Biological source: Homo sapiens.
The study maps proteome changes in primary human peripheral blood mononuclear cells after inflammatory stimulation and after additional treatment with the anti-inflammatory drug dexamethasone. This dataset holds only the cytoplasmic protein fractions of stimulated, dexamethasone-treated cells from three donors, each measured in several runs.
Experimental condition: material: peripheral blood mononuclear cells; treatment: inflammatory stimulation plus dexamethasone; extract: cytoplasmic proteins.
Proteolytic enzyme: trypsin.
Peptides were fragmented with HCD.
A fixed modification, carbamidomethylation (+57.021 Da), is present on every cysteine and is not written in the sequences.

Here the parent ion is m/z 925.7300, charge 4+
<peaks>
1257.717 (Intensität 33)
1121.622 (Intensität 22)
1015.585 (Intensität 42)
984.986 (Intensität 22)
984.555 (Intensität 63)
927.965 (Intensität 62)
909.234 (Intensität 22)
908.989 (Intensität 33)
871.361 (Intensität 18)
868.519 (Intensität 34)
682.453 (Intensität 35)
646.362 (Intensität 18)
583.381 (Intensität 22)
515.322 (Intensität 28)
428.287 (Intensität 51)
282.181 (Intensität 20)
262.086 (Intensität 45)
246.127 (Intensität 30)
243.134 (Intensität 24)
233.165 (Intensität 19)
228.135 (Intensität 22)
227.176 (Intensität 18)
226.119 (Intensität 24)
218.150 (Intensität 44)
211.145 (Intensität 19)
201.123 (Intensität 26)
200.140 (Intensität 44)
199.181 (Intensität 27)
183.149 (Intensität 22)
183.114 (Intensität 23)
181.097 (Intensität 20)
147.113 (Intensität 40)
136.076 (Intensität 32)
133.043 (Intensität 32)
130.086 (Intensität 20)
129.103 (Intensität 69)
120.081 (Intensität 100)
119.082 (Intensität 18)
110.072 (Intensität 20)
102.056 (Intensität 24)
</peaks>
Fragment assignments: y1 147.113, y2 218.150, y4 428.287, y5 515.322, y6 646.362, y9 984.555, y10 1121.622, y16²⁺ 927.965, y17²⁺ 984.986, b2 227.176, b5 583.381, b6 682.453, b8 868.519, b9 1015.585, b11 1257.717, y1-H2O 129.103, y1-NH3 130.086, y2-H2O 200.140, y2-NH3 201.123, a2 199.181, PL-CO internal 183.149, PL internal 211.145, PQ internal 226.119, IN internal 228.135, LE internal 243.134, TC internal 262.086, PLA internal 282.181, imm E 102.056, imm H 110.072, imm F 120.081, imm C(cam) 133.043
ID: LLDKLVGEFLEVTCINPTFICDHPQIMSPLAK via the M+1 peak (0.90)
PTMs: only the fixed ones | Chemical formula: C167H268N40O48S3 | Calculated monoisotopic mass: 3697.8922 Da | Share of listed intensity explained: 83% | Protein's organism: Homo sapiens | Observed mass: 3698.891 Da (M+1 peak)